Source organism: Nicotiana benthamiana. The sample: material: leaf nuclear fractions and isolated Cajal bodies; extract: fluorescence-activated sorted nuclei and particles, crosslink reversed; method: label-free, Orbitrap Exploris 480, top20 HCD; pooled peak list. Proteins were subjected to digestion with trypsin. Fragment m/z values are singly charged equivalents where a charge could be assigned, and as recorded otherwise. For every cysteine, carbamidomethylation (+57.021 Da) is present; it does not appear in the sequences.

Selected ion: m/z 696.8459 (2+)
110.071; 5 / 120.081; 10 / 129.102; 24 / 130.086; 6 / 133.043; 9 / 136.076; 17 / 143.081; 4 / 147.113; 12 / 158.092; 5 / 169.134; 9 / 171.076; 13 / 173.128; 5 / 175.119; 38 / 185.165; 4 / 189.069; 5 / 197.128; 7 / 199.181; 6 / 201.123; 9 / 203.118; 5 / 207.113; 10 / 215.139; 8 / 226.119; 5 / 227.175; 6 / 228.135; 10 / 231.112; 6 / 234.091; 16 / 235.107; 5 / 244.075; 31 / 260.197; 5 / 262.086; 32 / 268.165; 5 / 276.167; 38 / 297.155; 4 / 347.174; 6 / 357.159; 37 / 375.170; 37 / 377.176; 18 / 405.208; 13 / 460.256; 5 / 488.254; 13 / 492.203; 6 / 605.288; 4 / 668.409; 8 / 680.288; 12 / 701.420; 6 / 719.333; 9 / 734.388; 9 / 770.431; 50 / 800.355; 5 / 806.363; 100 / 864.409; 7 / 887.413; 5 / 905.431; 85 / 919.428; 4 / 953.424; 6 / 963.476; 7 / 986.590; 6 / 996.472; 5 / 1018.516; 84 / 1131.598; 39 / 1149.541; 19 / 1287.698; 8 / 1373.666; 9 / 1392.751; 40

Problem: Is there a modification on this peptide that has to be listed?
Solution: No, there is none to report.

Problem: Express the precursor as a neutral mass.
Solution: 1391.677 Da, obtained as 2 × (m/z − 1.00728).

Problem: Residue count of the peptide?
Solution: The peptide is 12 residues long.

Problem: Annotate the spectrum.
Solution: 175.12 -> y1, 377.18 -> y3, 492.20 -> y4, 605.29 -> y5, 719.33 -> y6, 806.36 -> y7, 905.43 -> y8, 1018.52 -> y9, 1131.60 -> y10, 262.09 -> b2, 375.17 -> b3, 488.25 -> b4, 158.09 -> y1-NH3, 887.41 -> y8-H2O, 244.08 -> b2-H2O, 357.16 -> b3-H2O, 133.04 -> a1, 234.09 -> a2, 347.17 -> a3, 460.26 -> a4, 197.13 -> internal-TI-H2O, 199.18 -> internal-IL-CO, 215.14 -> internal-TI, 227.18 -> internal-IL, 228.14 -> internal-NL

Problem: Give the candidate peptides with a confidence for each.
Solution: CTILVSNLDSDR
Conf.: 99%

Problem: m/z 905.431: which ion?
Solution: The ion y8 gives the peak at m/z 905.431; it corresponds to the last 8 residues (VSNLDSDR), charge 1+.

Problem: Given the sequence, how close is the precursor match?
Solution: Calculation gives m/z 696.8430, hence an error of +4.1 ppm.

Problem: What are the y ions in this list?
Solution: y1, y3, y4, y5, y6, y7, y8, y9 and y10.

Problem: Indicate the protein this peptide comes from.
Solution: Polypyrimidine tract-binding protein homolog 3-like (LOC104219487, A0A1U7VPZ9, Nicotiana sylvestris), residues 254 to 265 (not unique: other genes encoding it, 1).